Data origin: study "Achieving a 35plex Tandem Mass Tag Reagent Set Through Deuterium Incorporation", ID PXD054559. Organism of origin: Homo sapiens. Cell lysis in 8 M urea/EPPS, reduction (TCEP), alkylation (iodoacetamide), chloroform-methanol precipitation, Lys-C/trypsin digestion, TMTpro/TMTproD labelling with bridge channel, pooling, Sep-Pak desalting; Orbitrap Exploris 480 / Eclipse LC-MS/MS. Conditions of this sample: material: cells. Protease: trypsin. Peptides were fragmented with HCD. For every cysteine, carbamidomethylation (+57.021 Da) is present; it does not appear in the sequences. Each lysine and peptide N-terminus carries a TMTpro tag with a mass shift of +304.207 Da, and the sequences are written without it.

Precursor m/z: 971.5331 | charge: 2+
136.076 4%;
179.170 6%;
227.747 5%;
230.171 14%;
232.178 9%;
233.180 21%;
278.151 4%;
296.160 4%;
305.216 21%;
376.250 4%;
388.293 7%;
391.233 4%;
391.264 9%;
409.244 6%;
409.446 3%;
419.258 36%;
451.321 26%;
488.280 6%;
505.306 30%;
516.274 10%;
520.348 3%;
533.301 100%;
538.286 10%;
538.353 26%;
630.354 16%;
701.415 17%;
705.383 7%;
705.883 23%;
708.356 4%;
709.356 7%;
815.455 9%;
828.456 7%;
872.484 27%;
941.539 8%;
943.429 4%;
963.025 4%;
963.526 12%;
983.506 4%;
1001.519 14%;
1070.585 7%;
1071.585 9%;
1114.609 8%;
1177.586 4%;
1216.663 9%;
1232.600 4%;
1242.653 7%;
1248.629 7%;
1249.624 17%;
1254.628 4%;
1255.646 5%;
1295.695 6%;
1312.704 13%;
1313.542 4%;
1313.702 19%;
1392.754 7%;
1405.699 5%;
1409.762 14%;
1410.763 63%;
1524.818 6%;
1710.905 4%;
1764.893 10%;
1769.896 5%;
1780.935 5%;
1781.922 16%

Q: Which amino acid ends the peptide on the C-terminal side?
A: K (lysine).

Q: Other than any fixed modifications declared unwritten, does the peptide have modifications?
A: No reportable modification.

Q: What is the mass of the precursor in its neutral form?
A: The value is 1941.052 Da, the product of (m/z − 1.00728) and 2.

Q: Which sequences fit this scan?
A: NNPPTLEGNYSK
How sure: 99%

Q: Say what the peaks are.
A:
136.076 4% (immonium Y);
179.170 6% (unassigned);
227.747 5% (unassigned);
230.171 14% (unassigned);
232.178 9% (unassigned);
233.180 21% (unassigned);
278.151 4% (int(PPT-H2O));
296.160 4% (int(PPT));
305.216 21% (intact tag);
376.250 4% (unassigned);
388.293 7% (unassigned);
391.233 4% (unassigned);
391.264 9% (a1);
409.244 6% (int(PPTL));
409.446 3% (unassigned);
419.258 36% (b1);
451.321 26% (y1);
488.280 6% (unassigned);
505.306 30% (a2);
516.274 10% (b2-NH3);
520.348 3% (unassigned);
533.301 100% (b2);
538.286 10% (int(PPTLE));
538.353 26% (y2);
630.354 16% (b3);
701.415 17% (y3);
705.383 7% (y10(2+));
705.883 23% (unassigned);
708.356 4% (unassigned);
709.356 7% (unassigned);
815.455 9% (y4);
828.456 7% (b5);
872.484 27% (y5);
941.539 8% (b6);
943.429 4% (unassigned);
963.025 4% (p-NH3(2+));
963.526 12% (unassigned);
983.506 4% (y6-H2O);
1001.519 14% (y6);
1070.585 7% (b7);
1071.585 9% (b7 M+1);
1114.609 8% (y7);
1177.586 4% (unassigned);
1216.663 9% (unassigned);
1232.600 4% (unassigned);
1242.653 7% (unassigned);
1248.629 7% (unassigned);
1249.624 17% (unassigned);
1254.628 4% (unassigned);
1255.646 5% (unassigned);
1295.695 6% (unassigned);
1312.704 13% (y9);
1313.542 4% (unassigned);
1313.702 19% (y9 M+1);
1392.754 7% (unassigned);
1405.699 5% (unassigned);
1409.762 14% (y10);
1410.763 63% (unassigned);
1524.818 6% (unassigned);
1710.905 4% (unassigned);
1764.893 10% (unassigned);
1769.896 5% (unassigned);
1780.935 5% (unassigned);
1781.922 16% (unassigned)

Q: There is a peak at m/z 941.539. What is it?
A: m/z 941.539 is b6: the first 6 residues (NNPPTL), charge 1+.